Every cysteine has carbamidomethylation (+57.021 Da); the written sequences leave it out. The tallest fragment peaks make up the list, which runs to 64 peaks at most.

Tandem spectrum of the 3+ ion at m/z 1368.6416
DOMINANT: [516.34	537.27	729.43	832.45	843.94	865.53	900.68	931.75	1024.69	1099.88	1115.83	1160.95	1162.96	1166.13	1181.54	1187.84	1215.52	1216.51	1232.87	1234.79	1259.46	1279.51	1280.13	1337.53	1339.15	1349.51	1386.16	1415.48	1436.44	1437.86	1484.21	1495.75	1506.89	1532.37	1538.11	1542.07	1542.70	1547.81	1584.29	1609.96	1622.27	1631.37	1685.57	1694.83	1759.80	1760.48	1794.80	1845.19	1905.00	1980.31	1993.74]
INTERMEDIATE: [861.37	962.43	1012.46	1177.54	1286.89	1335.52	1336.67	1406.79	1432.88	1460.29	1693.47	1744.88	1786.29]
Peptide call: GPVYVACQFPISLLQACSGMNDPDFGYSQGNPCILVK as its M+1 isotope, 0.70; GPVYVACQFPISLLQ(deam)ACSGMNDPDFGYSQGNPCILVK, 0.15
Source protein: Sodium/potassium-transporting ATPase subunit beta-3 (ATP1B3, P54709); Protein positions: 138-174; Protein's organism: Homo sapiens
Peak annotations for the leading candidate: y26++ 1436.44 | y8 900.68 | b11 1232.87 | y23++ 1279.51 | y7 843.94 | y10 1115.83 | y15 1694.83 | b5 516.34 | y32++ 1794.80 | b17 1905.00 | y28-H2O++ 1532.37 | b16 1744.88 | b13 1432.88

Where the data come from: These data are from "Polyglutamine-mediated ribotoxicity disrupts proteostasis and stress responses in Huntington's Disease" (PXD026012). Species in the dataset: Homo sapiens and Mus musculus. Sample conditions: method: CID, ion trap MS/MS peak list (MaxQuant). enzyme=trypsin. Fragment tolerance: 0.5 m/z.